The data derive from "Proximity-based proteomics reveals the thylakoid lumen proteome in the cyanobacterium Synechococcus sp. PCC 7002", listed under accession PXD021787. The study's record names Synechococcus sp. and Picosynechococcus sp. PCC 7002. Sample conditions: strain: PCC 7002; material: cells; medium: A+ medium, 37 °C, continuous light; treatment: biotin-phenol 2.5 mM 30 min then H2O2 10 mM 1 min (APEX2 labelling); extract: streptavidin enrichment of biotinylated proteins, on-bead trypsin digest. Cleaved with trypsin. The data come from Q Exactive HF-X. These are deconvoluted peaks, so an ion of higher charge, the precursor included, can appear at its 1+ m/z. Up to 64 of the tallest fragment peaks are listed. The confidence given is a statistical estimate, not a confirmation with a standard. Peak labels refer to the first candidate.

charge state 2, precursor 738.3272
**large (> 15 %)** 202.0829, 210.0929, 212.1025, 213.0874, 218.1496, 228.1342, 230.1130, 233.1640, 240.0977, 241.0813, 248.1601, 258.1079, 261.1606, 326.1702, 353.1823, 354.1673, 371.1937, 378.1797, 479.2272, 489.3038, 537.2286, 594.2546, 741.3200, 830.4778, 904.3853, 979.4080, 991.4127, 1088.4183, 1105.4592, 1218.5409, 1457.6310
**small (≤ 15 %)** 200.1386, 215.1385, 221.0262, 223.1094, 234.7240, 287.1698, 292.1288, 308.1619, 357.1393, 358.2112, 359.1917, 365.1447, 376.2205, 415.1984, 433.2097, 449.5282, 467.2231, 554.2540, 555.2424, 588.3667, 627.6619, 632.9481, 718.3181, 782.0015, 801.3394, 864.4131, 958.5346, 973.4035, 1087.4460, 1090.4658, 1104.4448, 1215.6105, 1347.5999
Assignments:
| m/z | ion |
|---|---|
| 218.1496 | y2 +AK |
| 378.1797 | y3 +C(+57.02) |
| 479.2272 | y4 +T |
| 594.2546 | y5 +D |
| 741.3200 | y6 +F |
| 904.3853 | y7 +Y |
| 991.4127 | y8 +S |
| 1105.4592 | y9 +N |
| 1218.5409 | y10 +I |
| 258.1079 | b2 +QE |
| 371.1937 | b3 +I |
| 200.1386 | y2-H2O |
| 973.4035 | y8-H2O |
| 1087.4460 | y9-H2O |
| 240.0977 | b2-H2O |
| 241.0813 | b2-NH3 |
| 353.1823 | b3-H2O |
| 354.1673 | b3-NH3 |
| 467.2231 | b4-H2O |
| 554.2540 | b5-H2O |
| 555.2424 | b5-NH3 |
| 979.4080 | b8-H2O |
| 230.1130 | a2 |
| 202.0829 | NS internal |
| 228.1342 | IN internal |
| 365.1447 | NSY internal |
Peptide: QEINSYFDTC(+57.02)AK, very strong
Modified residues: carbamidomethylation on C10
Chemical formula: C63H94N16O23S
Precursor mass error: +0.0 ppm
Intensity explained: 65%
Bonds covered: 9 of 11
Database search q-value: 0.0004
Protein: Phycobiliprotein ApcE (apcE, O68973)
Location: 609-620
Observed mass: 1474.640 Da
Order taken from the database: Q1-E2, A11-K12